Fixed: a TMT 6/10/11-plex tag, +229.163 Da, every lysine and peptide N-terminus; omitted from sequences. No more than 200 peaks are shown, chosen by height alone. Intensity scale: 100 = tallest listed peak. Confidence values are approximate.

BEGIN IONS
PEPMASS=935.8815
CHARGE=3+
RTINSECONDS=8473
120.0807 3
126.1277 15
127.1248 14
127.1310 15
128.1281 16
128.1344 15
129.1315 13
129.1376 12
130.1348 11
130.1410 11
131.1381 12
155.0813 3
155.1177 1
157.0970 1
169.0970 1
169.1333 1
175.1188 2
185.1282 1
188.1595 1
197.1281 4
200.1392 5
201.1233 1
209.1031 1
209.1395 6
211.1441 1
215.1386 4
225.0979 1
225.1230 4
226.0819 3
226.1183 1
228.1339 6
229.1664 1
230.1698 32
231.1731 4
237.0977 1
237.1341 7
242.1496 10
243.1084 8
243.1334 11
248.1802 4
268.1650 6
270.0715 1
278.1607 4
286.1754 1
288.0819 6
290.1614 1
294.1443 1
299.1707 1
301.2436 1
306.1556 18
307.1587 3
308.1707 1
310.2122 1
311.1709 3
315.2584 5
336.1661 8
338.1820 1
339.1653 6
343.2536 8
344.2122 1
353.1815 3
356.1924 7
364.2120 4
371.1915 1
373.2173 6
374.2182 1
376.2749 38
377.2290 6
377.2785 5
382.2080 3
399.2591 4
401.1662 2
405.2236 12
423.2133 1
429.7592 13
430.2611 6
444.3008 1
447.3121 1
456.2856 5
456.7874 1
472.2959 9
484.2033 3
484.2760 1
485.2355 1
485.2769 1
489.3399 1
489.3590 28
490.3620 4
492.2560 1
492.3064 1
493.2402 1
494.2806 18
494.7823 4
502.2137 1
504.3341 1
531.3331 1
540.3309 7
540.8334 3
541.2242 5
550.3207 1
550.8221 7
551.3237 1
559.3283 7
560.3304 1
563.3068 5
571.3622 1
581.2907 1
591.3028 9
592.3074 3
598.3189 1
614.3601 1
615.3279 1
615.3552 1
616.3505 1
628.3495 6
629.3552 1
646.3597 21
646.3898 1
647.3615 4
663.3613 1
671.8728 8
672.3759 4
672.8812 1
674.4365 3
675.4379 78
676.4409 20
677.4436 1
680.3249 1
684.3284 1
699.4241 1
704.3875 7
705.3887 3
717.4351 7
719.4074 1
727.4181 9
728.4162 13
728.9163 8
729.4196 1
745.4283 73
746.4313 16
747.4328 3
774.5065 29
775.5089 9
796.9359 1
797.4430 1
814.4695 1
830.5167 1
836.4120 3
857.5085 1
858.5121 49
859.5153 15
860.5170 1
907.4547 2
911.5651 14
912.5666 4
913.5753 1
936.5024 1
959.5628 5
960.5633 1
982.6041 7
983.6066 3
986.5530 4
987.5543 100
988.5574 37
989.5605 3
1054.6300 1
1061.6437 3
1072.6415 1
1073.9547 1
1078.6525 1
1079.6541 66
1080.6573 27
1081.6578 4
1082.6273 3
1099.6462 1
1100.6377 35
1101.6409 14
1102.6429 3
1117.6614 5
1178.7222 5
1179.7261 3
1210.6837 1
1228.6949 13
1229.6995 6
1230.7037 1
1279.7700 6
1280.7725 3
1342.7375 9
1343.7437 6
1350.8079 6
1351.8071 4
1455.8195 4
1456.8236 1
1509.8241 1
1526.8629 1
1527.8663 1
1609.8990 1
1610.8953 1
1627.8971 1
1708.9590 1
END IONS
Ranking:
1. IESSVLELQNLATVPAHVWLK [secure, 99%]
Modified residues: only the fixed ones; Calculated mass: 2804.6206 Da; Precursor error: +0.7 ppm; Intensity explained: 84%; Backbone bonds with an ion: 20 of 20; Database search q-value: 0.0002; Protein: RNA-binding protein 4F (Rnp4F, Q9W4D2); Taxon: Drosophila melanogaster; Neutral mass: 2804.623 Da
Peak labels: 126.1277 = reporter ion | 127.1248 = reporter ion | 127.1310 = reporter ion | 128.1281 = reporter ion | 128.1344 = reporter ion | 129.1315 = reporter ion | 129.1376 = reporter ion | 130.1348 = reporter ion | 130.1410 = reporter ion | 131.1381 = reporter ion | 169.0970 = internal-PA | 169.1333 = internal-VP-CO | 185.1282 = internal-LA | 197.1281 = internal-VP | 200.1392 = internal-NL-CO | 201.1233 = internal-TV | 209.1031 = internal-AH | 209.1395 = internal-HV-CO | 215.1386 = internal-LE-CO | 225.1230 = internal-LE-H2O | 228.1339 = internal-NL | 230.1698 = cleaved tag | 231.1731 = cleaved tag 13C | 237.1341 = internal-HV | 242.1496 = internal-LQ | 243.1084 = internal-QN | 243.1334 = internal-LE | 268.1650 = internal-VPA | 286.1754 = internal-LAT | 299.1707 = internal-NLA | 306.1556 = internal-PAH | 307.1587 = internal-PAH 13C | 308.1707 = internal-AHV | 315.2584 = a_1 | 343.2536 = b_1 | 353.1815 = internal-ELQ-H2O | 356.1924 = internal-LQN | 371.1915 = internal-ELQ | 376.2749 = y_1 | 377.2785 = y_1 13C | 405.2236 = internal-VPAH | 423.2133 = internal-HVW | 444.3008 = a_2 | 456.2856 = y_5 2+ | 456.7874 = y_5 2+ 13C | 472.2959 = b_2 | 484.2760 = internal-LELQ | 485.2355 = internal-ELQN | 489.3590 = y_2 | 490.3620 = y_2 13C | 531.3331 = a_3 | 540.3309 = y_7 2+ | 540.8334 = y_7 2+ 13C | 559.3283 = b_3 | 560.3304 = b_3 13C | 591.3028 = internal-PAHVW | 592.3074 = internal-PAHVW 13C | 628.3495 = b_4-H2O | 629.3552 = b_4-H2O 13C | 646.3597 = b_4 | 647.3615 = b_4 13C | 675.4379 = y_3 | 676.4409 = y_3 13C | 677.4436 = y_3 13C2 | 704.3875 = internal-PAHVWL | 705.3887 = internal-PAHVWL 13C | 717.4351 = a_5 | 727.4181 = b_5-H2O | 745.4283 = b_5 | 746.4313 = b_5 13C | 747.4328 = b_5 13C2 | 774.5065 = y_4 | 775.5089 = y_4 13C | 830.5167 = a_6 | 858.5121 = b_6 | 859.5153 = b_6 13C | 860.5170 = b_6 13C2 | 911.5651 = y_5 | 912.5666 = y_5 13C | 913.5753 = y_5 13C2 | 959.5628 = a_7 | 960.5633 = a_7 13C | 982.6041 = y_6 | 983.6066 = y_6 13C | 987.5543 = b_7 | 988.5574 = b_7 13C | 989.5605 = b_7 13C2 | 1072.6415 = a_8 | 1079.6541 = y_7 | 1080.6573 = y_7 13C | 1081.6578 = y_7 13C2 | 1082.6273 = b_8-H2O | 1100.6377 = b_8 | 1101.6409 = b_8 13C | 1102.6429 = b_8 13C2 | 1178.7222 = y_8 | 1179.7261 = y_8 13C | 1210.6837 = b_9-H2O | 1228.6949 = b_9 | 1229.6995 = b_9 13C | 1230.7037 = b_9 13C2 | 1279.7700 = y_9 | 1280.7725 = y_9 13C | 1342.7375 = b_10 | 1343.7437 = b_10 13C | 1350.8079 = y_10 | 1351.8071 = y_10 13C | 1455.8195 = b_11 | 1456.8236 = b_11 13C | 1509.8241 = b_12-NH3 | 1526.8629 = b_12 | 1527.8663 = b_12 13C | 1609.8990 = b_13-H2O | 1610.8953 = b_13-H2O 13C | 1627.8971 = b_13 | 1708.9590 = b_14-H2O

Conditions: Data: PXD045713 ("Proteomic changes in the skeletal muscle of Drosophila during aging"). The sample derives from Drosophila melanogaster. Experimental condition: run type: fraction series; strain: w1118; material: thorax (skeletal muscle), male; mixed conditions: age 1 week and 8 weeks; fraction: 8. Digested with trypsin. Spectra were recorded on Orbitrap Fusion using HCD fragmentation.